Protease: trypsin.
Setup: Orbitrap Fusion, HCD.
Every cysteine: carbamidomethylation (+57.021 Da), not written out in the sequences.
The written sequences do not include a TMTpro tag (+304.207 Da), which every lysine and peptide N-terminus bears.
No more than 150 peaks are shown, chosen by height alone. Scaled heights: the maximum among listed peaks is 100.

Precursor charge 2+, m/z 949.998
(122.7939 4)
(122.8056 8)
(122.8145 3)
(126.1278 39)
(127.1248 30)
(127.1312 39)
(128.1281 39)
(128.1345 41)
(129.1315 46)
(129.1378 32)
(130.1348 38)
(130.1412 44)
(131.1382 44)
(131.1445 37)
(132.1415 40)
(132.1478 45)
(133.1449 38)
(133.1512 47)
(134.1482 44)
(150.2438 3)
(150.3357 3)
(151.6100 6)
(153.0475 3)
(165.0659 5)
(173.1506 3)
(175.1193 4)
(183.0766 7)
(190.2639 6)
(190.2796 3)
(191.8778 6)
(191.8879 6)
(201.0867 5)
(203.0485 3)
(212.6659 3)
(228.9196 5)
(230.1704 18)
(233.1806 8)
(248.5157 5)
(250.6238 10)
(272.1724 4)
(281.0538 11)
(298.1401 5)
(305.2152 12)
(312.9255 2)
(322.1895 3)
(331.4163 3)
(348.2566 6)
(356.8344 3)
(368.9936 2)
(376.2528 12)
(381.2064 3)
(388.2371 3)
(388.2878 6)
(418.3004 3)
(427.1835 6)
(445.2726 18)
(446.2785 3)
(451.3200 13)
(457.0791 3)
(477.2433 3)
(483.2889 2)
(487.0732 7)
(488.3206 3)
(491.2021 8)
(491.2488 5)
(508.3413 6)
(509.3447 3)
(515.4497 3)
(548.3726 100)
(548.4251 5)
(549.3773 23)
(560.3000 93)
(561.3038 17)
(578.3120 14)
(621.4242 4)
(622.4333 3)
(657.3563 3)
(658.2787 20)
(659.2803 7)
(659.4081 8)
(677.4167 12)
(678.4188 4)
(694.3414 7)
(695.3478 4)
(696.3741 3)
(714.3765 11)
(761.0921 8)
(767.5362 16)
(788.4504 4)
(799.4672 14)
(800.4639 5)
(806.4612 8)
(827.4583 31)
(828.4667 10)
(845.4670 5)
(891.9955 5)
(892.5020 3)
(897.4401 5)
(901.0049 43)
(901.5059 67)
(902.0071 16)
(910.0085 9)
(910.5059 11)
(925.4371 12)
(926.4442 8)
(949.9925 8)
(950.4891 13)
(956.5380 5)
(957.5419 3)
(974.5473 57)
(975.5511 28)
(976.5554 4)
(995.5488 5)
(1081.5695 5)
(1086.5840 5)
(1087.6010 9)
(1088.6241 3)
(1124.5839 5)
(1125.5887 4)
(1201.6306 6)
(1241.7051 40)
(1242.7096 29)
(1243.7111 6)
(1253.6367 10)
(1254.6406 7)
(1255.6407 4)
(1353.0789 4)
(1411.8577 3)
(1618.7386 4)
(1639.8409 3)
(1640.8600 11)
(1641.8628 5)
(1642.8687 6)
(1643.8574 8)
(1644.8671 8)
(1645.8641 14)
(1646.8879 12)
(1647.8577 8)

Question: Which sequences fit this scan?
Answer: AS(+79.97)DPGLPAEEPK
Confidence: 99%
Not ruled out: -

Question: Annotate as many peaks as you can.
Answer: reporter ion (126.1278); reporter ion (127.1248); reporter ion (127.1312); reporter ion (128.1281); reporter ion (128.1345); reporter ion (129.1315); reporter ion (129.1378); reporter ion (130.1348); reporter ion (130.1412); reporter ion (131.1382); reporter ion (131.1445); reporter ion (132.1415); reporter ion (132.1478); reporter ion (133.1449); reporter ion (133.1512); reporter ion (134.1482); int AE-H2O (183.0766); int AE (201.0867); int PAE (298.1401); cleaved tag (305.2152); a1 (348.2566); b1 (376.2528); int PAEE (427.1835); b2-H3PO4 (445.2726); b2-H3PO4 13C (446.2785); y1 (451.3200); y2 (548.3726); y2 13C (549.3773); b3-H3PO4 (560.3000); b3-H3PO4 13C (561.3038); b4-H3PO4 (657.3563); b3 (658.2787); b3 13C (659.2803); y3-H2O (659.4081); y3 (677.4167); y3 13C (678.4188); b5-H3PO4 (714.3765); y4-H2O (788.4504); y4 (806.4612); b6-H3PO4 (827.4583); b6-H3PO4 13C (828.4667); a6 (897.4401); prec-H3PO4(2+) (901.0049); prec-H3PO4(2+) 13C (901.5059); prec-H3PO4(2+) 13C2 (902.0071); b6 (925.4371); b6 13C (926.4442); prec(2+) (949.9925); prec(2+) 13C (950.4891); y6-H2O (956.5380); y6-H2O 13C (957.5419); y6 (974.5473); y6 13C (975.5511); y6 13C2 (976.5554); b8-H3PO4 (995.5488); b9-H3PO4 (1124.5839); b9-H3PO4 13C (1125.5887); y9 (1241.7051); y9 13C (1242.7096); y9 13C2 (1243.7111); b10-H3PO4 (1253.6367); b10-H3PO4 13C (1254.6406); b10-H3PO4 13C2 (1255.6407)